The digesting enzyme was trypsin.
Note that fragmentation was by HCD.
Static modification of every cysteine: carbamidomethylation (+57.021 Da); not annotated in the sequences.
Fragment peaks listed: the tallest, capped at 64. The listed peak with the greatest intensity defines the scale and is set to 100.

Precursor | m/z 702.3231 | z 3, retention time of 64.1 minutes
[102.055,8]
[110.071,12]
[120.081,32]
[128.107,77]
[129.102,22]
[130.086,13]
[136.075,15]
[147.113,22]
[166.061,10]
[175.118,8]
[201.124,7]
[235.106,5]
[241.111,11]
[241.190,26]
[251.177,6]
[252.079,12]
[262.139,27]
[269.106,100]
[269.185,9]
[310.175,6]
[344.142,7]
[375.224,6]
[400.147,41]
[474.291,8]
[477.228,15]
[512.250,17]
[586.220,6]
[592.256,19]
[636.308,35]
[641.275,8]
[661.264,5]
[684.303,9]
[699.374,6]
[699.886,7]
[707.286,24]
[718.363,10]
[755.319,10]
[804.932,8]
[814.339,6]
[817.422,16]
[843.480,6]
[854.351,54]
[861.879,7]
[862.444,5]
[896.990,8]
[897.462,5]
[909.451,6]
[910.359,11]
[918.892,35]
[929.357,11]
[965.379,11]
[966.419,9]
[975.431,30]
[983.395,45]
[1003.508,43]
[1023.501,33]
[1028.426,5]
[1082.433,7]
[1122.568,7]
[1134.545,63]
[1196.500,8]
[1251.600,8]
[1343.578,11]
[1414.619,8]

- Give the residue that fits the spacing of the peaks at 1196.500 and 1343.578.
  The observed gap, 147.078, agrees with the residue mass of phenylalanine (F), 147.068.

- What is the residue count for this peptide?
  18 amino acid residues.

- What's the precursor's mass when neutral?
  2103.947 Da, the result of (m/z minus 1.00728) times 3.

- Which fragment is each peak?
  147.113: y1, 262.139: y2, 477.228: y4, 592.256: y5, 707.286: y6, 854.351: y7, 983.395: y8, 1196.500: y10, 1343.578: y11, 1414.619: y12, 861.879: y15++, 918.892: y16++, 975.431: y17++, 269.185: b2, 909.451: b8, 1023.501: b9, 512.250: b9++, 1122.568: b10, 1251.600: b11, 129.102: y1-H2O, 130.086: y1-NH3, 965.379: y8-H2O, 966.419: y17-H2O++, 251.177: b2-H2O, 128.107: a1, 241.190: a2, 102.055: immonium E, 110.071: immonium H, 120.081: immonium F

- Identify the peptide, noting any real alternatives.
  {"(ac)-ILNNGHAFNVEFDDSQDK": "confident"}